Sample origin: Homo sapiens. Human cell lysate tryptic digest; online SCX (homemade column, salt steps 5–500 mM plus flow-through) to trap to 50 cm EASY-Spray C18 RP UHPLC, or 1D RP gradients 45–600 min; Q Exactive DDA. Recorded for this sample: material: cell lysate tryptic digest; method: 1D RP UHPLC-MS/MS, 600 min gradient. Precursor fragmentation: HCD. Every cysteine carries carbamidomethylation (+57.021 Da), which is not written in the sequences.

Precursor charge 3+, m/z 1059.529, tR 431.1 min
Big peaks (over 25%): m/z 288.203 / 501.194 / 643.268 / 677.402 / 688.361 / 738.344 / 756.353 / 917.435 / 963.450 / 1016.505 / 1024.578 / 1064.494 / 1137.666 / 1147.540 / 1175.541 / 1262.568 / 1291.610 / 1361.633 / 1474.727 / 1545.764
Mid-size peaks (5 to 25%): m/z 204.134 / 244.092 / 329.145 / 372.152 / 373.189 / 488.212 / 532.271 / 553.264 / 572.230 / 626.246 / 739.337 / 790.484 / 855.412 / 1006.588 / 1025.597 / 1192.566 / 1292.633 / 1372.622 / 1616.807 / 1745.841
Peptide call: LGRTLGLYGKDQQEAALVDMVNDGVEDLR via the M+1 peak - toss-up, 50%; else LGRTLGLYGKDQ[+0.9840]QEAALVDMVNDGVEDLR - long shot, 20%; else LGRTLGLYGKDQQ[+0.9840]EAALVDMVNDGVEDLR - long shot, 20%
Measured neutral mass: 3175.565 Da (M+1 peak)
Peak identities, taking the likeliest candidate:
mz,ion
288.203,y2
532.271,y4
688.361,y6
917.435,y8
1016.505,y9
1147.540,y10
1262.568,y11
1361.633,y12
1474.727,y13
1545.764,y14
1616.807,y15
1745.841,y16
329.145,int QEA
372.152,int DQQ
501.194,int DQQE